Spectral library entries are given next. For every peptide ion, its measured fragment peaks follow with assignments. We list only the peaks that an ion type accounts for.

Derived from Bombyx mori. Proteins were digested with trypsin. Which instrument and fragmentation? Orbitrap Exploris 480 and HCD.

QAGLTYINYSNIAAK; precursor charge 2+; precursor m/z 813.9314
880.46,999 y8
993.54,752 y9
200.10,738 b2
1156.60,667 y10
1257.65,657 y11
454.23,479 b5-NH3
257.12,470 b3
172.11,455 a2
289.19,416 y3
603.35,376 y6
218.15,347 y2
Confidence: 0.99